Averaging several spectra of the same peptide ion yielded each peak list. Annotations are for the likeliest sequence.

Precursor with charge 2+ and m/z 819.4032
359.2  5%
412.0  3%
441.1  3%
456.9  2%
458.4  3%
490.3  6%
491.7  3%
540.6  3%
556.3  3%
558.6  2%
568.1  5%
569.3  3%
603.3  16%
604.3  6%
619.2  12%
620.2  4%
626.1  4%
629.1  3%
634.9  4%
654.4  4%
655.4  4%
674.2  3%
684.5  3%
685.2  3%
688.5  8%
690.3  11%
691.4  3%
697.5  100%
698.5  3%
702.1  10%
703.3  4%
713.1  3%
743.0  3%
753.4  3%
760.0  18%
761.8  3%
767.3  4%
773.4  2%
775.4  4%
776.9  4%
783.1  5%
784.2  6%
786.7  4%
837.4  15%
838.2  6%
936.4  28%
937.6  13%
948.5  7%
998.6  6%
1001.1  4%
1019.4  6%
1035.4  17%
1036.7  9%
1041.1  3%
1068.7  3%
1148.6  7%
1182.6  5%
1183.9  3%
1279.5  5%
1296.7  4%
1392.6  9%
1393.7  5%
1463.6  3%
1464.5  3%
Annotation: [(359.2, "y3"), (490.3, "y4"), (603.3, "b5"), (604.3, "b5 13C"), (619.2, "y5"), (620.2, "y5 13C"), (674.2, "a6"), (685.2, "b6-NH3"), (688.5, "y12-H2O 2+"), (690.3, "y6"), (691.4, "y6 13C"), (697.5, "y12 2+"), (702.1, "b6"), (784.2, "b7-NH3"), (837.4, "y7"), (936.4, "y8"), (937.6, "y8 13C"), (948.5, "b8"), (1019.4, "b9"), (1035.4, "y9"), (1148.6, "b10"), (1182.6, "y10"), (1296.7, "y11"), (1392.6, "b12"), (1463.6, "b13"), (1464.5, "b13 13C")]
Interpretation: DEPNFVVFAEMLAR (0.99)
Formula: C74H112N18O22S; Calculated mass: 1636.7919 Da; Share of listed intensity explained: 66%; Backbone bonds with an ion: 12 of 13; From protein: Aminopeptidase 1 (ape1, Q9USX1); Protein's organism: Schizosaccharomyces pombe; Stretches of unproven order: D1-E2

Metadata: The analysed material came from Schizosaccharomyces pombe. Fragmentation by CID. Fragment m/z values are accurate only to about 0.5.